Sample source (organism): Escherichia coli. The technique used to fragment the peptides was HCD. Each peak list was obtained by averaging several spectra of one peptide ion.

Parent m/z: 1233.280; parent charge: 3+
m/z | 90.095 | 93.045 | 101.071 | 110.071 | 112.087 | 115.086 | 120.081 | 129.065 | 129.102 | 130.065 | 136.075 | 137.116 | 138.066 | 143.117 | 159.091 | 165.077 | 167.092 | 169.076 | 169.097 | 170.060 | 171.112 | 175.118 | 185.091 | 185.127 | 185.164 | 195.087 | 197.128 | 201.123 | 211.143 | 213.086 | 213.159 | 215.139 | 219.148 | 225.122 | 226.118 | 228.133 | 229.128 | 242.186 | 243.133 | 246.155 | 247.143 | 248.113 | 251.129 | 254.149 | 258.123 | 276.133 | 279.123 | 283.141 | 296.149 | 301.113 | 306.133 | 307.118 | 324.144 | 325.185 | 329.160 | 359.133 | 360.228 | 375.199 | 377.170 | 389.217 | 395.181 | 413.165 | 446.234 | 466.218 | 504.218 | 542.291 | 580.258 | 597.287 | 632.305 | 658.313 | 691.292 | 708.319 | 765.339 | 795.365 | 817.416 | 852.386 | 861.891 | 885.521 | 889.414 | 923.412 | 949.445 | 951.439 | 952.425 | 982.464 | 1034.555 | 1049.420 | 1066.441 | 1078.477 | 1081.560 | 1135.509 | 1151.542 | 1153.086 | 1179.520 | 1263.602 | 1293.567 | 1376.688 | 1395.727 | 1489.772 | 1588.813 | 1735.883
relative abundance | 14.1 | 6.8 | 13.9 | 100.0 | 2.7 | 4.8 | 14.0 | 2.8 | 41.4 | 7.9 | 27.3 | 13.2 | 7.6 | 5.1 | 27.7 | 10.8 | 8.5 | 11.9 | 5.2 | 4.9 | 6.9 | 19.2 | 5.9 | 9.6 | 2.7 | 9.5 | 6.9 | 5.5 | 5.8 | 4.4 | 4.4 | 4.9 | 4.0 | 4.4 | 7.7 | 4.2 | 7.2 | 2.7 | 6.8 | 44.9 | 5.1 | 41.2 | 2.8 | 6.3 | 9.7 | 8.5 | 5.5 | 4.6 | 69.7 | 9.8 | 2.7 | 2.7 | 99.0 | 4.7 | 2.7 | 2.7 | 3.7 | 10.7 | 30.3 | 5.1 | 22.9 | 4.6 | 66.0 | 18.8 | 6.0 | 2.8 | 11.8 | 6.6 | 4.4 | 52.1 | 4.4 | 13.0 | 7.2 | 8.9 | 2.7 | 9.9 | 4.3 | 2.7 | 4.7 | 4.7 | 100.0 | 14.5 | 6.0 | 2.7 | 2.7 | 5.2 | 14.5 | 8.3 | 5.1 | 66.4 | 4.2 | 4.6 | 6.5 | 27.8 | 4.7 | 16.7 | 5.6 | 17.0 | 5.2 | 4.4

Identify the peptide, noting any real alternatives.
HWAANQGWDLNKDGQIQFVLLKGEPGHPDAEAR
Estimated confidence: 99%
Could also be: none in contention

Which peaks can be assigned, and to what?
175.12 -> y1 | 246.16 -> y2 | 375.20 -> y3 | 446.23 -> y4 | 658.31 -> y6 | 795.37 -> y7 | 852.39 -> y8 | 949.45 -> y9 | 1078.48 -> y10 | 1135.51 -> y11 | 1263.60 -> y12 | 632.31 -> y12 2+ | 1376.69 -> y13 | 1489.77 -> y14 | 1081.56 -> y20 2+ | 324.14 -> b2 | 395.18 -> b3 | 466.22 -> b4 | 580.26 -> b5 | 708.32 -> b6 | 765.34 -> b7 | 1066.44 -> b9 | 1179.52 -> b10 | 1293.57 -> b11 | 229.13 -> y2-NH3 | 306.13 -> b2-H2O | 377.17 -> b3-H2O | 691.29 -> b6-NH3 | 1049.42 -> b9-NH3 | 296.15 -> a2 | 1151.54 -> a10 | 167.09 -> internal-GH-CO | 185.09 -> internal-PD-CO | 185.16 -> internal-VL-CO | 195.09 -> internal-GH | 213.09 -> internal-PD | 213.16 -> internal-VL | 219.15 -> internal-FV-CO | 228.13 -> internal-LN | 242.19 -> internal-LK | 247.14 -> internal-FV | 258.12 -> internal-WA | 276.13 -> internal-QF | 301.11 -> internal-DGQ | 329.16 -> internal-WAA | 359.13 -> internal-GWD | 360.23 -> internal-FVL | 389.22 -> internal-IQF | 413.17 -> internal-PDAE | 504.22 -> internal-PGHPD | 101.07 -> immonium Q | 110.07 -> immonium H | 112.09 -> immonium R-NH3 | 120.08 -> immonium F | 159.09 -> immonium W